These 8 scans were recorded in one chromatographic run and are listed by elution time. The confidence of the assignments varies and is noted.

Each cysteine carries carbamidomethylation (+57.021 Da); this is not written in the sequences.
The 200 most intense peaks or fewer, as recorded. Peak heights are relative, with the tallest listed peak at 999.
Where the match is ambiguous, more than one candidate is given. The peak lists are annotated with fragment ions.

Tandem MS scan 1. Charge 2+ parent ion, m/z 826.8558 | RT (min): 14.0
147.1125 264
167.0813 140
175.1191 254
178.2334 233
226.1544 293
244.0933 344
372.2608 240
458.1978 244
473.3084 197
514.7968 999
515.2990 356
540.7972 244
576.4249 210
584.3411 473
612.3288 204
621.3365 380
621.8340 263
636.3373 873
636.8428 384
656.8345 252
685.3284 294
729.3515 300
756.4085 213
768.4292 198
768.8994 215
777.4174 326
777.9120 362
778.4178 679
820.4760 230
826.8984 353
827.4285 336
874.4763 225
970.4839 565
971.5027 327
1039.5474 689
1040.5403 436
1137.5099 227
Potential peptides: none found
Precursor neutral mass: 1651.697 Da

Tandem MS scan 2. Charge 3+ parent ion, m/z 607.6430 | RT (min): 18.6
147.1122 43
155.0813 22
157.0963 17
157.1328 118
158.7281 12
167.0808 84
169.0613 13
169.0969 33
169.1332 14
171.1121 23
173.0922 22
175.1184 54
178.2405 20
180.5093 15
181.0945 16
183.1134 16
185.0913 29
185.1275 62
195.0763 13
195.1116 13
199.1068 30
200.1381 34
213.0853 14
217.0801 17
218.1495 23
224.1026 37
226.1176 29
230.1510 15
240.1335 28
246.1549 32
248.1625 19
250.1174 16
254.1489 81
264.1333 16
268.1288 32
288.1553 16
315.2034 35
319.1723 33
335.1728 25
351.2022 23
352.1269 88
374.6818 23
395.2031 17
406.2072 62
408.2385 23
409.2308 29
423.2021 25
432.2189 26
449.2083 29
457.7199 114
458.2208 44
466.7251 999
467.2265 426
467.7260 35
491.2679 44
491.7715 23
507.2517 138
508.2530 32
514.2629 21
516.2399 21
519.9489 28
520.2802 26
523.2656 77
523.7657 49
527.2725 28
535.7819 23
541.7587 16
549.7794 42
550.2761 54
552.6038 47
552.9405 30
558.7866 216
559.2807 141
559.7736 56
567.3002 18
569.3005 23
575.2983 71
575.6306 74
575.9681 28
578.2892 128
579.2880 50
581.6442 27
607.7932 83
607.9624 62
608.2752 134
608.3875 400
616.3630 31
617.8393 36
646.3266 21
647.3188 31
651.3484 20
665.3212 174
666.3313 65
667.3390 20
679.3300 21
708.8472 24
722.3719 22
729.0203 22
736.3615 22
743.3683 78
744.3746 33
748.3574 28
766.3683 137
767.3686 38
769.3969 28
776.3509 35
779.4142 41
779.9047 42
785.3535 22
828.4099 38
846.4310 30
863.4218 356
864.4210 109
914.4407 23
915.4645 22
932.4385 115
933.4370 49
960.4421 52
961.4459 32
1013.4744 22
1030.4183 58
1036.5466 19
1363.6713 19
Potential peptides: no reliable match
Precursor neutral mass: 1819.907 Da

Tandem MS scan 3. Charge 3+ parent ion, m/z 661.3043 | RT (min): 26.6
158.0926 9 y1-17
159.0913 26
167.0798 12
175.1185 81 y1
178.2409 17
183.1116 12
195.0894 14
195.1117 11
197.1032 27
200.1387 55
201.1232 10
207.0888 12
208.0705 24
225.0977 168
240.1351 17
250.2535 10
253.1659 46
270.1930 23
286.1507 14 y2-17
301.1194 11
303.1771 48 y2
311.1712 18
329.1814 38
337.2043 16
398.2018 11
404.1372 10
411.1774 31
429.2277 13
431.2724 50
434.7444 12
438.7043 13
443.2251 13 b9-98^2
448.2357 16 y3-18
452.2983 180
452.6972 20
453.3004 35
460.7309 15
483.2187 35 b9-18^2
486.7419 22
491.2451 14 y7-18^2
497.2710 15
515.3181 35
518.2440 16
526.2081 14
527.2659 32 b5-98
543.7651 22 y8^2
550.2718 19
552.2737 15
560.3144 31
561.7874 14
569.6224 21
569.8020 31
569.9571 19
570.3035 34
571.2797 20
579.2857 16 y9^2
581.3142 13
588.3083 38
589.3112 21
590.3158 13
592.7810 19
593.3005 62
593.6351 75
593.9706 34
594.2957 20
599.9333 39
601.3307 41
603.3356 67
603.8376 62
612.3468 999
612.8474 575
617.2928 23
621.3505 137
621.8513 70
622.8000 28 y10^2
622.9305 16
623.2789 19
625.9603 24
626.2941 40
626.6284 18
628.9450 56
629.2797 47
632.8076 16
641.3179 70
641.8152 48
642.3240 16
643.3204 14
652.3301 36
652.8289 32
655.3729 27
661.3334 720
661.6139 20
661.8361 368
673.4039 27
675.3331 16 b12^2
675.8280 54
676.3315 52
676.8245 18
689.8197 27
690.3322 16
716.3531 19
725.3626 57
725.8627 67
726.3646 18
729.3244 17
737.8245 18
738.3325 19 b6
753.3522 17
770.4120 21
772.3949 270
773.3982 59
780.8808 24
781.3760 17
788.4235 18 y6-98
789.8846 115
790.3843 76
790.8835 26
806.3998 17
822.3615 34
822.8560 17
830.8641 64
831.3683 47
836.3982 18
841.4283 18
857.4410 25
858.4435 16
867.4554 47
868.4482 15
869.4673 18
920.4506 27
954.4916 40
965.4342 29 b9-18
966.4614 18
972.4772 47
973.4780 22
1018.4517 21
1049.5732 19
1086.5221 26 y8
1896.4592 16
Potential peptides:
  AES(+79.97)TRISASLPRS(+79.97)YQR [low]
  AEST(+79.97)RISASLPRS(+79.97)YQR [very low]
  AES(+79.97)TRISAS(+79.97)LPRSYQR [very low]
Precursor neutral mass: 1980.891 Da

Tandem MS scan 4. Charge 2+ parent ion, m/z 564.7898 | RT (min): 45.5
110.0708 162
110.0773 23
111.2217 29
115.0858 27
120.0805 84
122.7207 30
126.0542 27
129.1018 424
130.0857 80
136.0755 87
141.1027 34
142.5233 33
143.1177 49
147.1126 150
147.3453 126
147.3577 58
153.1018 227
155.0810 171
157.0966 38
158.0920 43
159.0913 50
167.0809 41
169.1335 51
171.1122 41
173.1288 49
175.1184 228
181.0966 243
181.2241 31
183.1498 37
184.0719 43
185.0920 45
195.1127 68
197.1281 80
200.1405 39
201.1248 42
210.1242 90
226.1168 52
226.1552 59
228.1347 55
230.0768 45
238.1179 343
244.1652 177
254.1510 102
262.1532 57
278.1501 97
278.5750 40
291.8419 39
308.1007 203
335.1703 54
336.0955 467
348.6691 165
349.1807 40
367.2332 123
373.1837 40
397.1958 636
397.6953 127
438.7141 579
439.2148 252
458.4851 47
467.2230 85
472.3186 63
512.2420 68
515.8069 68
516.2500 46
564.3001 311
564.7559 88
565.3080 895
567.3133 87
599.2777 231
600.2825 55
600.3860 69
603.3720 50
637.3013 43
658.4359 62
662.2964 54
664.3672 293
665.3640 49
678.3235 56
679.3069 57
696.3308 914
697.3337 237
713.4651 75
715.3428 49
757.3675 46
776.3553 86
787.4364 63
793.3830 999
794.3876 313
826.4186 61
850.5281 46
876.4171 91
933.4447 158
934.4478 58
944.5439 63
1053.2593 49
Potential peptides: unassigned
Precursor neutral mass: 1127.565 Da

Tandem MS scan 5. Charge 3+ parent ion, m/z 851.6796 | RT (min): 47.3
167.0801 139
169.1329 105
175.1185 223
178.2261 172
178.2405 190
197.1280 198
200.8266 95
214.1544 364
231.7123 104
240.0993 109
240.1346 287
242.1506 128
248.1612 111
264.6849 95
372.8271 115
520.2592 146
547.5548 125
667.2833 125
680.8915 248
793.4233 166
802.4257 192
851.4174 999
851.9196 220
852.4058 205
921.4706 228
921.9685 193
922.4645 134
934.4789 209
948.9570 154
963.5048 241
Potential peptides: none found
Precursor neutral mass: 2552.017 Da

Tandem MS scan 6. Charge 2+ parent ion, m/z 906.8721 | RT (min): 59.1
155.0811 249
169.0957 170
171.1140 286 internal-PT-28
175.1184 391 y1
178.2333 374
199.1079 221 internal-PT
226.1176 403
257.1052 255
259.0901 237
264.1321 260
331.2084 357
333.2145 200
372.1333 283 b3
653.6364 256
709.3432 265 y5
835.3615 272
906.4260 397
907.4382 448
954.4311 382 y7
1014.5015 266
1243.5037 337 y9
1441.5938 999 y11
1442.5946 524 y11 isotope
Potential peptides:
  CPNPTCENMNFSWR [medium]
Precursor neutral mass: 1811.730 Da

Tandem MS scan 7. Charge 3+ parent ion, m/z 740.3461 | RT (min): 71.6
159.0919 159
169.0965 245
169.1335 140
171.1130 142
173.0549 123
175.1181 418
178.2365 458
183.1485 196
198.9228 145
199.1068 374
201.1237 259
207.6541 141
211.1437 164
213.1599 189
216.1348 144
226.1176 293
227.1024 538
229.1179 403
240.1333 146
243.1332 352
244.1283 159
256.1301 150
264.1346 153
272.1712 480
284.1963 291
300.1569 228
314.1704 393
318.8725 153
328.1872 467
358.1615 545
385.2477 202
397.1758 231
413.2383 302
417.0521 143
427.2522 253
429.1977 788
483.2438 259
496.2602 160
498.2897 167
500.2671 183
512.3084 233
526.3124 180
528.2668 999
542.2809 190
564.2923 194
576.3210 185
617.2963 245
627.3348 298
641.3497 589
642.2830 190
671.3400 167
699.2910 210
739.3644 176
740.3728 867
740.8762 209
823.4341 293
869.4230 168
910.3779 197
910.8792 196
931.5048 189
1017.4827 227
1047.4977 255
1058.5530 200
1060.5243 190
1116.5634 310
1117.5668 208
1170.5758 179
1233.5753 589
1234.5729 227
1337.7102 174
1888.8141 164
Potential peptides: no confident match
Precursor neutral mass: 2218.016 Da

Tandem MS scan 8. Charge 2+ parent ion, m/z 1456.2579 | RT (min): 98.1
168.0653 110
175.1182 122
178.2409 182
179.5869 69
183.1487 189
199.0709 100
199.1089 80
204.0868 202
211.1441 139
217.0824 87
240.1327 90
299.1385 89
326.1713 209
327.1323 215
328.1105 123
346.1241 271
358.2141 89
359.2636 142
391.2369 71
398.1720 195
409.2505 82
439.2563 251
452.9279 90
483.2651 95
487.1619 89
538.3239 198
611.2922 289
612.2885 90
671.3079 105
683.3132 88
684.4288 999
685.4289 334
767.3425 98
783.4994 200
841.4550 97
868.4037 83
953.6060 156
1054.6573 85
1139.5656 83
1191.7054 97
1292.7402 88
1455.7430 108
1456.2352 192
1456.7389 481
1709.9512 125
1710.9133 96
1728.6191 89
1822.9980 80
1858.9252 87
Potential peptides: unassigned
Precursor neutral mass: 2910.501 Da
Part of the spectrum fits: YYALCGFGGVLSCGLTHTAVVPLDLVK, charge 2, m/z 1455.75; its peaks: b2 327.13, y3 359.26, b3 398.17, y6 684.43, y7 783.50, y9 953.61, y10 1054.66, y11 1191.71, y17 1823.00

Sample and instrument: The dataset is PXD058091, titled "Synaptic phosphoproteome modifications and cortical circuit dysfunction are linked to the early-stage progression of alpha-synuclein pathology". The sample under study is from Mus musculus. Mice were injected in the cortex or striatum with mouse alpha-synuclein preformed fibrils (PFFs) or monomeric alpha-synuclein as control to model early synucleinopathy. Phosphoproteomics of sensorimotor cortex homogenates 3 months post-injection compares PFF- versus monomer-injected animals for each injection site. The sample: strain: C57; material: sensorimotor cortex homogenate; treatment: alpha-synuclein preformed fibrils; time: 3 months post-injection; extract: phosphopeptide enrichment (PolyMAC). Enzyme used for proteolysis: trypsin. Which instrument and fragmentation? Orbitrap Fusion Lumos and HCD.